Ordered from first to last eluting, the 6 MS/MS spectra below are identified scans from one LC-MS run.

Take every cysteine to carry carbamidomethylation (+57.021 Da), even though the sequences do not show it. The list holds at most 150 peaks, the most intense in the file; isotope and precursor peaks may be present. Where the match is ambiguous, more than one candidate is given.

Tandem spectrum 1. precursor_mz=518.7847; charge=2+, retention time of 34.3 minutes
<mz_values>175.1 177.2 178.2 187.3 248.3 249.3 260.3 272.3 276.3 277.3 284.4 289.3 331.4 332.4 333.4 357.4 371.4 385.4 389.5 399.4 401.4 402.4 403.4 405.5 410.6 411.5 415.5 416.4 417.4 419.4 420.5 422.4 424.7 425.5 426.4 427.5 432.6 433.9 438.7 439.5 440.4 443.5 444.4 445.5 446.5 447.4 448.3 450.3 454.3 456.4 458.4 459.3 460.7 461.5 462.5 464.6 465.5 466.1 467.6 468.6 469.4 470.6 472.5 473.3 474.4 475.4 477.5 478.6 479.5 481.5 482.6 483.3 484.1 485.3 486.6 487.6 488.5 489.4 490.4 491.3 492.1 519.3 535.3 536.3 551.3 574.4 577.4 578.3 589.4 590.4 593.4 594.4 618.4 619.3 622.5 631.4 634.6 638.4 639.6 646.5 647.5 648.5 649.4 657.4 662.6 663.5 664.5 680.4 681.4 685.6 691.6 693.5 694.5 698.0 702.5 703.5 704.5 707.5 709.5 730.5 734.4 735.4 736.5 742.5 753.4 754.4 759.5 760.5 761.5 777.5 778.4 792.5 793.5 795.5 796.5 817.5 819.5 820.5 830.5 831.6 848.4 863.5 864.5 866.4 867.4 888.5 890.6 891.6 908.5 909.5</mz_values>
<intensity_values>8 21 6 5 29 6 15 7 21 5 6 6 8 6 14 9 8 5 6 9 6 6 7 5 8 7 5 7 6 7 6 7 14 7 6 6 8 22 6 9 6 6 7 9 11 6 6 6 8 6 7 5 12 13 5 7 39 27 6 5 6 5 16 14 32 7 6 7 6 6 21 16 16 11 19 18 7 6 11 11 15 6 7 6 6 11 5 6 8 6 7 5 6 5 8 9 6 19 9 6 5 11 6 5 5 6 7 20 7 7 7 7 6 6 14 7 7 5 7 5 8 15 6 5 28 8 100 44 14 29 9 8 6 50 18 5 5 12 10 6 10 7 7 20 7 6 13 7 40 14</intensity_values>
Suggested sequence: KIDSGFELK (confidence 99%)
Mods: none | Bond coverage: 7 of 8 | Species: Pseudomonas putida
What each peak is: {"260.3": "y2", "357.4": "b3", "593.4": "y5", "631.4": "b6-NH3", "648.5": "b6", "680.4": "y6", "681.4": "y6 M+1", "759.5": "b7-H2O", "760.5": "b7-H2O M+1", "777.5": "b7", "795.5": "y7", "796.5": "y7 M+1", "890.6": "b8", "908.5": "y8", "909.5": "y8 M+1"}

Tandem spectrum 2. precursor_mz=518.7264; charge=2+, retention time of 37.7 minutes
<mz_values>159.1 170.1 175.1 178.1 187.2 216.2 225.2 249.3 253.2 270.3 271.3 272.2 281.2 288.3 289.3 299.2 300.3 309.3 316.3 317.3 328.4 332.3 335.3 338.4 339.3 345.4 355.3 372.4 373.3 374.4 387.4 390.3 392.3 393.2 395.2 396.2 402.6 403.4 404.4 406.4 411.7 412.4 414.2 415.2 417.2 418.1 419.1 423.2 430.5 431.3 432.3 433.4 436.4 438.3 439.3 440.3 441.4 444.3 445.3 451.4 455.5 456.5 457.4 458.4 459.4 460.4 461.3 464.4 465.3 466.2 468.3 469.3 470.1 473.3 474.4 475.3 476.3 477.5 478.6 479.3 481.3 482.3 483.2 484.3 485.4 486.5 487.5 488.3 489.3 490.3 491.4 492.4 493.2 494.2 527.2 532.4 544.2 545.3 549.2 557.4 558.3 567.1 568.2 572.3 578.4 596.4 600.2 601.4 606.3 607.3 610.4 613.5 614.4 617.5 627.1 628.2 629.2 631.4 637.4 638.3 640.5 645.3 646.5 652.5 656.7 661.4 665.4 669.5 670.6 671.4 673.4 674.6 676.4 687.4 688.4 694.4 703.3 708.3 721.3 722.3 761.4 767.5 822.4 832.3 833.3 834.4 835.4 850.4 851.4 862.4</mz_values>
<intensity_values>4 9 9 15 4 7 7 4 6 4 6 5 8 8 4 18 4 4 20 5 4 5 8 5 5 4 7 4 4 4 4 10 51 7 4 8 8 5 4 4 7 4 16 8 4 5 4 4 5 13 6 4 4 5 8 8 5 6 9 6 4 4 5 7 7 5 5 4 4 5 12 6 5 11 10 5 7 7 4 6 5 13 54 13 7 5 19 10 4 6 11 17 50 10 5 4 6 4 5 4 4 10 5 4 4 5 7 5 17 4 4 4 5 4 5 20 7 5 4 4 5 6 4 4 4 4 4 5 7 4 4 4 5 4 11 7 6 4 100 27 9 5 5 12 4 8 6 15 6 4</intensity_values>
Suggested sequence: WEDLTGCR (confidence 99%)
Mods: only the fixed ones | Bond coverage: 6 of 7 | Species: Pseudomonas putida
What each peak is: {"175.1": "y1", "288.3": "a2", "316.3": "b2", "392.3": "y3", "393.2": "y3 M+1", "431.3": "b3", "493.2": "y4", "494.2": "y4 M+1", "606.3": "y5", "607.3": "y5 M+1", "645.3": "b5", "703.3": "y6-H2O", "721.3": "y6", "722.3": "y6 M+1", "832.3": "y7-H2O", "850.4": "y7", "851.4": "y7 M+1", "862.4": "b7"}

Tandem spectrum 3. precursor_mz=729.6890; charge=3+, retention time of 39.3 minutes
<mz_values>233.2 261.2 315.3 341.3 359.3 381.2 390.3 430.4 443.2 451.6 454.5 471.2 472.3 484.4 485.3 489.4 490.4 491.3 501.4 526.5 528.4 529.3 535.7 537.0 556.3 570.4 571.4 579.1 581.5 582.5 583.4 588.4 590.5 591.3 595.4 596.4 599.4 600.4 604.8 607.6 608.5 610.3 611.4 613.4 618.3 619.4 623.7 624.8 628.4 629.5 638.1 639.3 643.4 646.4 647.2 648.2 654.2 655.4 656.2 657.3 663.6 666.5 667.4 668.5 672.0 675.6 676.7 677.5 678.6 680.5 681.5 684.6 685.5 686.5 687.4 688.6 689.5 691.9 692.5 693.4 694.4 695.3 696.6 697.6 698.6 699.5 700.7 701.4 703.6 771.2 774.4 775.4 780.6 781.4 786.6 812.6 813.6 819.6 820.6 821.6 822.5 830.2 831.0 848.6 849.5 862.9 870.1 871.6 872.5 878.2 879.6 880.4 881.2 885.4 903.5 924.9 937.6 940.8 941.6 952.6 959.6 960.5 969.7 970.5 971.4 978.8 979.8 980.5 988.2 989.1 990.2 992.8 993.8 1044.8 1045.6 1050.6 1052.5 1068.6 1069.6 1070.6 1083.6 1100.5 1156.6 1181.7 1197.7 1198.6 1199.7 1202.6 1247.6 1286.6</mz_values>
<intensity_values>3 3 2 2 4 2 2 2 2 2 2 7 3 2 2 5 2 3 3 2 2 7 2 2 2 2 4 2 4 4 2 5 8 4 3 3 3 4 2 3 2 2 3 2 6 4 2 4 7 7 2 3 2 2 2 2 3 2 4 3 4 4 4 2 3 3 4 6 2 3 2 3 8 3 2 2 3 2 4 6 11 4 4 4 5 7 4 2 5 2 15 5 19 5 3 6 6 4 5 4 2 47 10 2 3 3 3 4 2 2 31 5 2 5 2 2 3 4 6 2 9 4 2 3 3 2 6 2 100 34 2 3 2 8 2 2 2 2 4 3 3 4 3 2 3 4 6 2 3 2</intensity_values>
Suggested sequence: VLGCVVLDKGDEQGPESAEGK (confidence 99%)
Mods: only the fixed ones | Bond coverage: 9 of 20 | Species: Pseudomonas putida
What each peak is: {"430.4": "b4", "491.3": "y5", "529.3": "b5", "628.4": "b6", "774.4": "y8", "775.4": "y8 M+1", "780.6": "y15^2+", "830.2": "y16^2+", "879.6": "y17^2+", "959.6": "y18^2+", "988.2": "y19^2+", "1044.8": "y20^2+", "1156.6": "b11"}

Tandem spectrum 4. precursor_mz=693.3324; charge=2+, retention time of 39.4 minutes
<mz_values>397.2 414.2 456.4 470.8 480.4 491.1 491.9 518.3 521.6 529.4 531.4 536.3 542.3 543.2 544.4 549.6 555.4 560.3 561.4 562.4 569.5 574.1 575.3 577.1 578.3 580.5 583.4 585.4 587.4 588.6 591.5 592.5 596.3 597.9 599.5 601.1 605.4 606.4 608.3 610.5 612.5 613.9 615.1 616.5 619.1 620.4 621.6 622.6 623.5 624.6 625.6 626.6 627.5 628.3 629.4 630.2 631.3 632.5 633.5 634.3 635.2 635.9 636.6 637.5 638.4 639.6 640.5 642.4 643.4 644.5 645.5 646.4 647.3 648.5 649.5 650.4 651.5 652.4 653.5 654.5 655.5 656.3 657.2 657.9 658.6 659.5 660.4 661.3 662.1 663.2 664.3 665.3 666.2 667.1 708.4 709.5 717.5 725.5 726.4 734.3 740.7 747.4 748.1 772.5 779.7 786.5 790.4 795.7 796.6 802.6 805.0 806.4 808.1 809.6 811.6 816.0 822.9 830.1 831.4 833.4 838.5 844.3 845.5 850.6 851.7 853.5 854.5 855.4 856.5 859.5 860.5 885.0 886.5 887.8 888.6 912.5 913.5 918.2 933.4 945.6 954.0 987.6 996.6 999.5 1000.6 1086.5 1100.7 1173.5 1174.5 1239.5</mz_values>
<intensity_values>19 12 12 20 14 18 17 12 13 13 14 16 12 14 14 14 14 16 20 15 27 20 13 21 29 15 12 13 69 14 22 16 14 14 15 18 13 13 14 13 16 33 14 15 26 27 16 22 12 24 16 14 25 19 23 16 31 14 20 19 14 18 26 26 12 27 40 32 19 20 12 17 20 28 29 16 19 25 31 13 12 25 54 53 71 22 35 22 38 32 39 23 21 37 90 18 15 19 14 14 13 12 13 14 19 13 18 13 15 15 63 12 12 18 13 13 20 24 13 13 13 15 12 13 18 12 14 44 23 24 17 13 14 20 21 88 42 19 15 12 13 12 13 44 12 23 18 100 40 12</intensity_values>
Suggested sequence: LVSSSGFGDEM[Oxidation]IK (confidence 99%)
Mods: oxidation on M11 | Bond coverage: 8 of 12 | Species: Pseudomonas putida
What each peak is: {"531.4": "b6", "536.3": "y4", "587.4": "y11^2+", "708.4": "y6", "709.5": "y6 M+1", "855.4": "y7", "856.5": "y7 M+1", "912.5": "y8", "913.5": "y8 M+1", "999.5": "y9", "1000.6": "y9 M+1", "1086.5": "y10", "1173.5": "y11", "1174.5": "y11 M+1", "1239.5": "b12"}

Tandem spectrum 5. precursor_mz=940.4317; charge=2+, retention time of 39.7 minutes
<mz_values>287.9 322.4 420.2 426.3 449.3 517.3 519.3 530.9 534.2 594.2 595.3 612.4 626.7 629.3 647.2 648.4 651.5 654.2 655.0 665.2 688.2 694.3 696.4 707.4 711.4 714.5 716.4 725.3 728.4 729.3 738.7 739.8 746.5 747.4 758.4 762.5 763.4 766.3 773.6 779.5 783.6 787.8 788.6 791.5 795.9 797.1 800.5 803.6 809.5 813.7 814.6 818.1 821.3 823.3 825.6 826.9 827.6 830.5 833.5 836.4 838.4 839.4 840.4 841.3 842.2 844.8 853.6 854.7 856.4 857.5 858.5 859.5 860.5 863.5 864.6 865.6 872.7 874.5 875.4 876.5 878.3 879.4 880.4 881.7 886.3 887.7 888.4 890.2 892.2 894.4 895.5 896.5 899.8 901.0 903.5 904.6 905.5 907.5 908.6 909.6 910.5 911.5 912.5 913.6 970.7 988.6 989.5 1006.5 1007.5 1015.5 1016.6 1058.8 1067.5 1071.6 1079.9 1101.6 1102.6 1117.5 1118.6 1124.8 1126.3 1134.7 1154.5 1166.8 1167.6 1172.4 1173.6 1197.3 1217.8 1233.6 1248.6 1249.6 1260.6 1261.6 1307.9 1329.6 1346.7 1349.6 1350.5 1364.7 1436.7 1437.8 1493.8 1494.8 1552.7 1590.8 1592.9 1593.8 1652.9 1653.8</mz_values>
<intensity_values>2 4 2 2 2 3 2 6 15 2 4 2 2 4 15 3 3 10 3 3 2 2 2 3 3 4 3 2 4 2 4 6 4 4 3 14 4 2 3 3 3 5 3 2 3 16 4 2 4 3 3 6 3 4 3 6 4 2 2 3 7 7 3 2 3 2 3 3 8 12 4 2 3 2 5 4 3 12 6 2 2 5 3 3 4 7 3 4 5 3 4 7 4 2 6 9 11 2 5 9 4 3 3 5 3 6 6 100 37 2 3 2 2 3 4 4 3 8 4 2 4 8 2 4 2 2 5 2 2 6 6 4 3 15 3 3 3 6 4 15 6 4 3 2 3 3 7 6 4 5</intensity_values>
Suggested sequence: VQTDSTNQPFDINEGSK (confidence 99%)
Mods: none | Bond coverage: 10 of 16 | Species: Pseudomonas putida
What each peak is: {"420.2": "y4", "426.3": "b4-H2O", "534.2": "y5", "647.2": "y6", "728.4": "b7-H2O", "762.5": "y7", "763.4": "y7 M+1", "856.4": "b8-H2O", "857.5": "b8-NH3", "858.5": "b8-NH3 M+1", "874.5": "b8", "875.4": "b8 M+1", "909.6": "y8", "910.5": "y8 M+1", "1006.5": "y9", "1007.5": "y9 M+1", "1101.6": "b10-NH3", "1102.6": "b10-NH3 M+1", "1117.5": "y10-NH3", "1134.7": "y10", "1233.6": "b11", "1248.6": "y11", "1249.6": "y11 M+1", "1329.6": "b12-NH3", "1346.7": "b12", "1349.6": "y12", "1350.5": "y12 M+1", "1436.7": "y13", "1437.8": "y13 M+1"}

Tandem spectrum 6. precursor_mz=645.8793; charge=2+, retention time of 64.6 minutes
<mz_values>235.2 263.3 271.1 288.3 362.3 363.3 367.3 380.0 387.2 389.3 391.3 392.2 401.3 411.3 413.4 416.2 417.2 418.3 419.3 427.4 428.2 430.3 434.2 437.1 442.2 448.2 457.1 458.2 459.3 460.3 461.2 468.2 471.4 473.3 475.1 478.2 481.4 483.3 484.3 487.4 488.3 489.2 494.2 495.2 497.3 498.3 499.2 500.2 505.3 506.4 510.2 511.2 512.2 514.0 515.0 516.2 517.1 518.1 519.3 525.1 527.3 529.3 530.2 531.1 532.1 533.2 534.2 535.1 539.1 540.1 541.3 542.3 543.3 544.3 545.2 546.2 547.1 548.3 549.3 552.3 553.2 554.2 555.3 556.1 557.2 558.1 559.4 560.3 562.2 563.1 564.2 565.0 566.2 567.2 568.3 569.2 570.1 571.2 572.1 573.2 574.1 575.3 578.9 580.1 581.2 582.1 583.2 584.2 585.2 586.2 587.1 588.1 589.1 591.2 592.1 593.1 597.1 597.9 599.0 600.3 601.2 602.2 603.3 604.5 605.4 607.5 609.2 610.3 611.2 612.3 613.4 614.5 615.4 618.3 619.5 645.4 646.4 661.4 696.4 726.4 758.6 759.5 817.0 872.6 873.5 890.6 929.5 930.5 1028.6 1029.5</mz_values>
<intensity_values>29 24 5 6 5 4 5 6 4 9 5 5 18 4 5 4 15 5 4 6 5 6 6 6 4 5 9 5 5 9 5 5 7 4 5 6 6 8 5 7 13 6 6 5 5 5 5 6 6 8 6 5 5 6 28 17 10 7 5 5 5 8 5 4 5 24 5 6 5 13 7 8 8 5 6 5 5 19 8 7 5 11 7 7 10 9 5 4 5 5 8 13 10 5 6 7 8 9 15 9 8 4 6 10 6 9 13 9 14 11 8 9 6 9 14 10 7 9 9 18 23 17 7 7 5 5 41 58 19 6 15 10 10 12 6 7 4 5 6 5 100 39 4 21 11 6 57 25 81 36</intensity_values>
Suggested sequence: YVVGNPLFLLR (confidence 99%)
Mods: none | Bond coverage: 7 of 10 | Species: Pseudomonas putida
What each peak is: {"235.2": "a2", "263.3": "b2", "271.1": "y2-NH3", "401.3": "y3", "515.0": "y9^2+", "533.2": "b5", "534.2": "b5 M+1", "548.3": "y4", "549.3": "y4 M+1", "661.4": "y5", "726.4": "b7-NH3", "758.6": "y6", "759.5": "y6 M+1", "872.6": "y7", "873.5": "y7 M+1", "929.5": "y8", "930.5": "y8 M+1", "1028.6": "y9", "1029.5": "y9 M+1"}

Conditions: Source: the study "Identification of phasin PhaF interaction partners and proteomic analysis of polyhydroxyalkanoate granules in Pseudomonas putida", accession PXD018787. This sample is of Pseudomonas putida KT2440 origin. The study identifies proteins interacting with the PHA granule phasin PhaF in Pseudomonas putida KT2440 by His6-PhaF pull-down compared with no-bait controls on Ni-Sepharose. Separately, the PHA granule-associated proteome was determined using granules isolated by glycerol or sucrose gradient methods from cells grown under nitrogen-limited, PHA-accumulating conditions. Pull-down eluates or isolated PHA granules run briefly on SDS-PAGE, two gel slices trypsin-digested; nanoLC on Acclaim PepMap C18 (110 min gradient), LTQ-Orbitrap Velos positive mode, top-15 CID. Sample details: strain: KT2440; material: PHA granules; medium: M63 nitrogen-limited minimal medium with 15 mM sodium octanoate; time: 24 hours; extract: sucrose gradient granule isolation. The sample was digested using trypsin. Acquired on LTQ Orbitrap Velos with CID. The fragment scans are low resolution (about ±0.5 m/z).